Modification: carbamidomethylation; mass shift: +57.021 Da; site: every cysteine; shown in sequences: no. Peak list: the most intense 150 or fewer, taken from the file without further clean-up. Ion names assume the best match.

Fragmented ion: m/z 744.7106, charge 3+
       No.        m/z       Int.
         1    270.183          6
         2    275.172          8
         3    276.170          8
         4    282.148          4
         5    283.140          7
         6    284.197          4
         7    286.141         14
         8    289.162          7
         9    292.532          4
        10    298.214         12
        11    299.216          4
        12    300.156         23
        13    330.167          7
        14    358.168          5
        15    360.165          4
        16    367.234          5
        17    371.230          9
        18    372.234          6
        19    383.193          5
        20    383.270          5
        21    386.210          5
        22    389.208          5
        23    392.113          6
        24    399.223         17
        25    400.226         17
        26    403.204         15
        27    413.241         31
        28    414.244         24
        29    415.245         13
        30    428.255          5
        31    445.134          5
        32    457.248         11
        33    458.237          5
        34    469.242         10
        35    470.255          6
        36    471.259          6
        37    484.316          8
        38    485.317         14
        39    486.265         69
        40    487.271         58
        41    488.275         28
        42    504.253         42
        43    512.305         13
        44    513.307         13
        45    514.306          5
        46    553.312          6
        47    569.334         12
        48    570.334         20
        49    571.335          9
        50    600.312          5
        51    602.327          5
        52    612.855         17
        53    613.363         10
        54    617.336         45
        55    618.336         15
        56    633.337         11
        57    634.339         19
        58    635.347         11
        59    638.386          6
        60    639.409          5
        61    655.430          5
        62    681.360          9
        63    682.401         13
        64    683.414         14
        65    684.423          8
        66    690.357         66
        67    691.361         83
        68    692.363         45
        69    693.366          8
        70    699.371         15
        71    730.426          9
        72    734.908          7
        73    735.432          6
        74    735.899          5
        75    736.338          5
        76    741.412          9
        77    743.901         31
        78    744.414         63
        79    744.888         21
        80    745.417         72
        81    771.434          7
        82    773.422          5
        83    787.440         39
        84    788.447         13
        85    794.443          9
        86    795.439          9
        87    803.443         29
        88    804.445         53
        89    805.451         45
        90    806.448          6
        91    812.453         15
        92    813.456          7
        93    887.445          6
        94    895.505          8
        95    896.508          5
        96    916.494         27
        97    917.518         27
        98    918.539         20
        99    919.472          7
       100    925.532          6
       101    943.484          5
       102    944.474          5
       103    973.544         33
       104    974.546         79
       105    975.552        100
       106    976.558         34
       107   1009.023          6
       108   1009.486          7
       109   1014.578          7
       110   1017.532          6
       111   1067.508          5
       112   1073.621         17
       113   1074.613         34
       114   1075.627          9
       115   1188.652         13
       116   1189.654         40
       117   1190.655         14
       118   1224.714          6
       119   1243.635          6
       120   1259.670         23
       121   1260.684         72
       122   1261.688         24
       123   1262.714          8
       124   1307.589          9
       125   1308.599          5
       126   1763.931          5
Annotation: y2 = 289.162 | y3 = 403.204 | y4 = 504.253 | y5 = 617.336 | y6 = 730.426 | y7 = 787.440 | y8 = 916.494 | y11 = 1307.589 | y18++ = 1009.486 | b3 = 330.167 | b7 = 699.371 | b8 = 812.453 | b9 = 925.532 | y5-NH3 = 600.312 | y17-NH3++ = 943.484 | b7-H2O = 681.360 | b8-H2O = 794.443 | y5 13C = 618.336 | y7 13C = 788.447 | b8 13C = 813.456 | y11 13C = 1308.599
Assignment: TLDQGLALLDEM[Oxidation]EGLLTNNR
Chance of being right: 0.99
Other contenders: -
Modifications: oxidation on M12
Elemental formula: C93H158N26O35S
Precursor error: -0.2 ppm
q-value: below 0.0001
From protein: NADH-quinone oxidoreductase subunit D (nuoD, Q1D8S7)
Location: 199-218
Species: Myxococcus xanthus
Order taken from the database: T1-L2, Q4-A7, D10-M12, N19-R20

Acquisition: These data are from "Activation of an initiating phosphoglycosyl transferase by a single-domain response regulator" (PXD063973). Material from Myxococcus xanthus DK 1622 was analysed. Sample conditions: strain: DK1622 background; material: cells. Digestion enzyme: trypsin. MS2 spectra: HCD, acquired on Orbitrap Exploris 480.